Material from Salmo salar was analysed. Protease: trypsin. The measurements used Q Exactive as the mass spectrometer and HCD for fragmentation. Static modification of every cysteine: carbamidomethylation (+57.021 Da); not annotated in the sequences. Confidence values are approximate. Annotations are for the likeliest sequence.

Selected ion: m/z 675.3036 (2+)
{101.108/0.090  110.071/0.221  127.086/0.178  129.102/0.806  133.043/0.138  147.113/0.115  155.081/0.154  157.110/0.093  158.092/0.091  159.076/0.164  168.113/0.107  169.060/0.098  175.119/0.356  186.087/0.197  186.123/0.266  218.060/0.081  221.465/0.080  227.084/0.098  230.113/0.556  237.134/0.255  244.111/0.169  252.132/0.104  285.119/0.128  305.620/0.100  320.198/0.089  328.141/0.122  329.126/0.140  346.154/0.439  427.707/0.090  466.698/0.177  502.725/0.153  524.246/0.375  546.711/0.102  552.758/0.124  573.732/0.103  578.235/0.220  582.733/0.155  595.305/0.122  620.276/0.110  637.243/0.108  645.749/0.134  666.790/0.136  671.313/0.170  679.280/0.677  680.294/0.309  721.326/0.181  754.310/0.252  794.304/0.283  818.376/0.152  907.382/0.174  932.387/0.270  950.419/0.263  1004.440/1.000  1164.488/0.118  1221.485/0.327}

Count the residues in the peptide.
A total of 12 residues.

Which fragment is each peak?
101.108 [a1] | 133.043 [immonium C(cam)] | 158.092 [y1-NH3] | 159.076 [TG internal] | 168.113 [b2-H2O] | 175.119 [y1] | 186.123 [b2] | 218.060 [GC internal] | 328.141 [b3-H2O] | 329.126 [b3-NH3] | 346.154 [b3] | 502.725 [y9++] | 573.732 [y10-H2O++] | 578.235 [y5] | 582.733 [y10++] | 666.790 [precursor-NH3++] | 671.313 [b6] | 679.280 [y6] | 794.304 [y7] | 907.382 [y8] | 1004.440 [y9] | 1164.488 [y10] | 1221.485 [y11]

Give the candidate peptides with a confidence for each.
KGCPLDTGCGER [90%]

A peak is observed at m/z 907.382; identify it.
The peak at m/z 907.382 is assigned to y8, which represents the last 8 residues (LDTGCGER), charge 1+.